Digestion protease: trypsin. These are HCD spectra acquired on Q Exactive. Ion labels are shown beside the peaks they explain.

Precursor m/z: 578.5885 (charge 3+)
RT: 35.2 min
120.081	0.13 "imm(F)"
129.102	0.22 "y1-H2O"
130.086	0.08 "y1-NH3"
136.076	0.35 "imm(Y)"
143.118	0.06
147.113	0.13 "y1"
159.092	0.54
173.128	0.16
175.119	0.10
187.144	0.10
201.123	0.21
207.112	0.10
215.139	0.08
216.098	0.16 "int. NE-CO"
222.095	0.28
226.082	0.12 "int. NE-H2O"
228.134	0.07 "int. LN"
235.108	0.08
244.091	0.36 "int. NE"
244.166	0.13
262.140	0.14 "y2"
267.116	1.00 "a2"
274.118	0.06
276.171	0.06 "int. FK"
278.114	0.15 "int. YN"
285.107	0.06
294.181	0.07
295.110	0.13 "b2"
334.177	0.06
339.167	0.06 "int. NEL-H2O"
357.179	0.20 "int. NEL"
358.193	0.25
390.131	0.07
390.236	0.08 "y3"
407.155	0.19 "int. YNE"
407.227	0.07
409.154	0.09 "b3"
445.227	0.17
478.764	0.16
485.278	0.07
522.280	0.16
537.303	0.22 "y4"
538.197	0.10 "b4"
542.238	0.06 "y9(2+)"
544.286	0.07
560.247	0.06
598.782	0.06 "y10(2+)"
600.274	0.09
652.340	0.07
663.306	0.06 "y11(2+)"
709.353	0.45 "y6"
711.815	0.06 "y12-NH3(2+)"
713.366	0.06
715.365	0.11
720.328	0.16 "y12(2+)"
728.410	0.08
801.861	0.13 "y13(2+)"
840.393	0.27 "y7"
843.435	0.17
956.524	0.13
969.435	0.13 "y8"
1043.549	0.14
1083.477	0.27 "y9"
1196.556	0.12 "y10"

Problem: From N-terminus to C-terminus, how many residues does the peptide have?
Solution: Residues: 14.

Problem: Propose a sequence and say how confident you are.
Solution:
1) MYNELNEMGDFKDK, secure

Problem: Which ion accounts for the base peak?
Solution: At m/z 267.116: a2, corresponding to the first 2 residues (MY), charge 1+, minus CO.

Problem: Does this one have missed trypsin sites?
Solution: The sequence shows 1: after K12.